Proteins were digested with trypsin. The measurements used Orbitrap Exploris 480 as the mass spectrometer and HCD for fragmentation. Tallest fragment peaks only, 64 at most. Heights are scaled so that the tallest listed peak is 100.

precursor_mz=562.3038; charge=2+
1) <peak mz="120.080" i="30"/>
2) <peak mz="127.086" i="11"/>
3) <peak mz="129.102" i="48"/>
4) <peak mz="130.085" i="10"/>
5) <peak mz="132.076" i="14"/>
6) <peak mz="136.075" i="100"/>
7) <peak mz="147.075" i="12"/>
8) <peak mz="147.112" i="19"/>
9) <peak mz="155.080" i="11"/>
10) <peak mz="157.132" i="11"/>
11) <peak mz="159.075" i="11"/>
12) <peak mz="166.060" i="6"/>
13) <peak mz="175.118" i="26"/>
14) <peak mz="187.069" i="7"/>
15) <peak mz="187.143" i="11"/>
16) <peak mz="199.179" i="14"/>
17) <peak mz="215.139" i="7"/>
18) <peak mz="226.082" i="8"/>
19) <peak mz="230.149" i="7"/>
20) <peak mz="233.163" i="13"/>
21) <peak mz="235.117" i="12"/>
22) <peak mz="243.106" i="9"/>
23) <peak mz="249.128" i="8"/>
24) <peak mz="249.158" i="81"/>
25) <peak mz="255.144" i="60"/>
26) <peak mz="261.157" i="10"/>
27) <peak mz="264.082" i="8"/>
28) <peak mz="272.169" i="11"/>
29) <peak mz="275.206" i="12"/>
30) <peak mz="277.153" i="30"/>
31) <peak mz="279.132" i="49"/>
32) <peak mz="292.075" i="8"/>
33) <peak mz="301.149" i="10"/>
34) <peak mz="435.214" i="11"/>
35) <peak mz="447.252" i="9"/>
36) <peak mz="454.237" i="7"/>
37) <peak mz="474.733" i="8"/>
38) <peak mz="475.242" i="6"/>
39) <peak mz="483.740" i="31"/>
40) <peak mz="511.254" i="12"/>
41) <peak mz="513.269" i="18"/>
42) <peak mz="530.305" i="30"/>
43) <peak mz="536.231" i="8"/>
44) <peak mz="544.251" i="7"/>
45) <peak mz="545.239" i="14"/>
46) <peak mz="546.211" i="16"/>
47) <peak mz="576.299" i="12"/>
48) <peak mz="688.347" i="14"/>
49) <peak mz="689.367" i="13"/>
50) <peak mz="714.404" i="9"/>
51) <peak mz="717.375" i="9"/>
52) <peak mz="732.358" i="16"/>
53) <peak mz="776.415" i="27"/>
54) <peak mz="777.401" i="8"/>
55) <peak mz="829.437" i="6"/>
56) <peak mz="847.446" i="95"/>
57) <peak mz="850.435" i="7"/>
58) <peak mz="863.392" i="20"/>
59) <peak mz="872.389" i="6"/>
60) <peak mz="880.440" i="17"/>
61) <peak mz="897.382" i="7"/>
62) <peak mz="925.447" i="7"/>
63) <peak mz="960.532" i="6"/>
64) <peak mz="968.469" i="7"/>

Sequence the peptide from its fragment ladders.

The precursor ion (m/z 562.3038, charge 2+) has a neutral mass of 1122.593 Da.

y series read C-terminus first; origin at water plus a proton (19.018):
y1 147.112: +128.094 = K
y2 275.206: +128.094 = K
y4 447.252: +172.046 = possibly D + G (order not shown)
y5 576.299: +129.047 = E
y6 689.367: +113.068 = L/I
y7 776.415: +87.048 = S
y8 847.446: +71.031 = A
y9 960.532: +113.086 = L/I
Last y ion to whole peptide (MH+): 163.07 = Y

Here is the b series, read from the N-terminus and starting from a proton (1.007):
b2 277.153: +276.146 = possibly L/I + Y (order not shown)
b4 435.214: +158.061 = possibly A + S, or G + T (order not shown)

Together the steps give YLASLE<172.046>KK, with each open stretch written as its mass. L = Leu or Ile.

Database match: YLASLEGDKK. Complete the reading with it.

GD accounts for the 172.046 gap (calc. 172.048).
Total: 1122.592 Da calculated, 1122.593 Da from the precursor.

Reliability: almost certain
Annotation: y1-H2O = 129.10; y1-NH3 = 130.09; imm. Y = 136.08; y1 = 147.11; a2 = 249.16; y2 = 275.21; b2 = 277.15; internal-GDK = 301.15; b4 = 435.21; y4 = 447.25; b5-H2O = 530.31; y5 = 576.30; y6 = 689.37; y7 = 776.42; y8-H2O = 829.44; y8 = 847.45; y9 = 960.53